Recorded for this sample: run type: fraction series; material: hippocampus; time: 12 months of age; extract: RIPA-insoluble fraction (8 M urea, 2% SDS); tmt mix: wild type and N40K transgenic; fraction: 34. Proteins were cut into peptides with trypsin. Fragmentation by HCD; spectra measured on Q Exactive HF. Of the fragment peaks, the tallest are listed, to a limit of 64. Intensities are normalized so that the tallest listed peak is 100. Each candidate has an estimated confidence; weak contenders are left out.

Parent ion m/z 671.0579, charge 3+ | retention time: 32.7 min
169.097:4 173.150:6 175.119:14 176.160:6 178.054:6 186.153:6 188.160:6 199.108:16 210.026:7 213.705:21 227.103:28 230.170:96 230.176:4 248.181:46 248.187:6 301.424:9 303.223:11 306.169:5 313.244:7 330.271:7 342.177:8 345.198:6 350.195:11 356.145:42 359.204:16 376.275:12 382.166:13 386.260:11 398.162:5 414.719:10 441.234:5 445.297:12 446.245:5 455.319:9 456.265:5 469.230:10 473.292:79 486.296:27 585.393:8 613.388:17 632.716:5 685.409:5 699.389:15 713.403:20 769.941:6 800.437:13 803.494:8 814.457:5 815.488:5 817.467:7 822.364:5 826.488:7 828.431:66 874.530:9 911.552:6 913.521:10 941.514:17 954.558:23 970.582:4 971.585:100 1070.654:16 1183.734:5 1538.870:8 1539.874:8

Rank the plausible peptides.
DK[TMT6plex]PEEIVPASK[TMT6plex]PSR
Confidence: confident
Could also be: none in contention

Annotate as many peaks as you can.
169.097 = int. PA; 175.119 = y1; 199.108 = int. PE-CO; 227.103 = int. PE; 230.170 = whole tag; 342.177 = y3-NH3; 350.195 = b4²⁺; 356.145 = int. PEE; 359.204 = y3; 414.719 = b5²⁺; 445.297 = a2; 455.319 = int. K[TMT6plex]P; 456.265 = b2-NH3; 469.230 = int. PEEI; 473.292 = b2; 486.296 = y7²⁺; 613.388 = int. PASK[TMT6plex]; 632.716 = y13³⁺; 699.389 = b4; 713.403 = int. K[TMT6plex]PEE; 769.941 = y12²⁺; 800.437 = a5; 803.494 = y5; 828.431 = b5; 874.530 = y6; 913.521 = a6; 941.514 = b6; 954.558 = y7-NH3; 971.585 = y7; 1070.654 = y8; 1183.734 = y9; 1538.870 = y12; 1539.874 = y12 13C